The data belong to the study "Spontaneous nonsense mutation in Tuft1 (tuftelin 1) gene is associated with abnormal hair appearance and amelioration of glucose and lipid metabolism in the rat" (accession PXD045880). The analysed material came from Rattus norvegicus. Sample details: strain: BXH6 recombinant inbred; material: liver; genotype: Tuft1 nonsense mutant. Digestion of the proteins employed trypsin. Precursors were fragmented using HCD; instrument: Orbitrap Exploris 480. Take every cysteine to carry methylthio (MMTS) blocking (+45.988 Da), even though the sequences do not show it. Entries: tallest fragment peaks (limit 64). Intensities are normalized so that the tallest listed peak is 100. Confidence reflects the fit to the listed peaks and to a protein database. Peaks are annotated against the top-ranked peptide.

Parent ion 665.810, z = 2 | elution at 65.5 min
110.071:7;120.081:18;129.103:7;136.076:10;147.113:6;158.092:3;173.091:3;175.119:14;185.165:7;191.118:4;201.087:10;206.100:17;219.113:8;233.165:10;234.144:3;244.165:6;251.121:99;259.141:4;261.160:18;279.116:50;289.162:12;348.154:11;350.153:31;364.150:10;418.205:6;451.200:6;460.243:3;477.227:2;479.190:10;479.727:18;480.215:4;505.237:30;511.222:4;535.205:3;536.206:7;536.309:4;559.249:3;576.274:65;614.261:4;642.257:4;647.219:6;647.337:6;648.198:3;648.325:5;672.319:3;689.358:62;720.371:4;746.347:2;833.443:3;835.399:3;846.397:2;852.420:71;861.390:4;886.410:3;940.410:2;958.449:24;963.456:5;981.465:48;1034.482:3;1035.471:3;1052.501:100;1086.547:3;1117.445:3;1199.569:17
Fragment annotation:
ion	m/z
y1 +R	175.12
y2 +N	289.16
y3 +E	418.21
y4 +S	505.24
y5 +A	576.27
y6 +L	689.36
y7 +Y	852.42
y8 +E	981.47
y9 +A	1052.50
y10 +F	1199.57
b2 +MF	279.12
b3 +A	350.15
b5 +EY	642.26
y1-NH3	158.09
y5-NH3	559.25
y7-NH3	835.40
y8-H2O	963.46
y9-H2O	1034.48
y9-NH3	1035.47
a2	251.12
a5	614.26
AE-CO internal	173.09
FA-CO internal	191.12
AE internal	201.09
FA internal	219.11
FAE internal	348.15
AEY internal	364.15
FAEY internal	511.22
imm. F	120.08
imm. Y	136.08
Interpretation: MFAEYLASENR - 99%
Bond coverage: 10 of 10